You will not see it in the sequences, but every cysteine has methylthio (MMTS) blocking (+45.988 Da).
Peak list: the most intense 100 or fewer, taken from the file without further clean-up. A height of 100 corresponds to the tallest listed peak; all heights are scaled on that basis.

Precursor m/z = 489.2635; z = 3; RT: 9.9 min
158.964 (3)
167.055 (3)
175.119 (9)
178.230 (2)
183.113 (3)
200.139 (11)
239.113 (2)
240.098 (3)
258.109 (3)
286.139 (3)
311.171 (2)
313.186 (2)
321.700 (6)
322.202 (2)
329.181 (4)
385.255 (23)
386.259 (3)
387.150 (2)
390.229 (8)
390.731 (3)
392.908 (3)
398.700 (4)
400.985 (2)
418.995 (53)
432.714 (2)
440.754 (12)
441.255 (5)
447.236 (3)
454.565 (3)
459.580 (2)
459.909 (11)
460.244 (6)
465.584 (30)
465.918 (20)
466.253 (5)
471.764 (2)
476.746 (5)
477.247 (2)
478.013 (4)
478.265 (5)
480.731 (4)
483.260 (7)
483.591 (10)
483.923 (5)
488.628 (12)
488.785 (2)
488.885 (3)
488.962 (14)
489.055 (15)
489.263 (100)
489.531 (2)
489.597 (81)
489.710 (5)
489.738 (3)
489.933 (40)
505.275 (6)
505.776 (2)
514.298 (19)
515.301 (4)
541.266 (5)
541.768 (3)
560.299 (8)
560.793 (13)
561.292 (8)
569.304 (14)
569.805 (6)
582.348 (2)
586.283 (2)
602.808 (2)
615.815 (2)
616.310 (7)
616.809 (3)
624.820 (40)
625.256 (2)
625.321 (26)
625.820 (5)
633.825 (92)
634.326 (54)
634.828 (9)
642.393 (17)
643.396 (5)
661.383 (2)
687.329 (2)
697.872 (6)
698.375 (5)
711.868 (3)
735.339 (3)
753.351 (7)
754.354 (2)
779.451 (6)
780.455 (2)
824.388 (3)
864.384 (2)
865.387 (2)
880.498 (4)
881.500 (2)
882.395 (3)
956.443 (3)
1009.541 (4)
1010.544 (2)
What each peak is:
parent+++ 489.26
y10++ 633.83
parent+++ iso1 489.60
y10++ iso1 634.33
parent+++ iso2 489.93
y10-H2O++ 624.82
y11+++ 465.58
y10-H2O++ iso1 625.32
y3 385.26
y11+++ iso1 465.92
y4 514.30
y5 642.39
y9++ 569.30
y9-NH3++ 560.79
y7++ 440.75
b2 200.14
parent-NH3+++ 483.59
y10++ iso2 634.83
y1 175.12
y9-H2O++ 560.30
y6++ 390.23
y9-NH3++ iso1 561.29
parent-H2O+++ 483.26
y9++ iso1 569.81
y5++ 321.70
y6 779.45
y11++ 697.87
y8++ 505.28
parent-NH3+++ iso1 483.92
y7++ iso1 441.26
y10-H2O++ iso2 625.82
b8++ 476.75
y5 iso1 643.40
y11+++ iso2 466.25
y11++ iso1 698.38
b9++ 541.27
b3 329.18
y7 880.50
y8 1009.54
y4 iso1 515.30
internal-EQ-H2O 240.10
b2-NH3 183.11
y3 iso1 386.26
internal-EQ 258.11
b9++ iso1 541.77
y6++ iso1 390.73
b7 824.39
y6 iso1 780.46
y8++ iso1 505.78
b3-H2O 311.17
y5-NH3++ 313.19
internal-EQE 387.15
internal-TH 239.11
b5 586.28
b8++ iso1 477.25
y8 iso1 1010.54
y5++ iso1 322.20
y7 iso1 881.50
b6 687.33
Assignment: AKEQETHKEPIR (0.99)
Molecular formula: C62H104N20O21
Calculated monoisotopic mass: 1464.7685 Da
Precursor error: +0.1 ppm
Bonds covered: 10 of 11
Protein: Origin recognition complex subunit 1 (Orc1, Q9Z1N2)
Protein's organism: Mus musculus
Measured neutral mass: 1464.769 Da

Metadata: Sampled organism(s): Mus musculus. Sample conditions: strain: TSGFP trophoblast stem cell line; material: trophoblast stem cells; genotype: Tbl1x-3xFlag overexpression; treatment: PD0325901; dose: 3 µM; extract: anti-FLAG co-immunoprecipitation of nuclear extract, on-bead digest; method: Orbitrap Fusion Lumos. Proteins were proteolysed with trypsin. These are HCD spectra.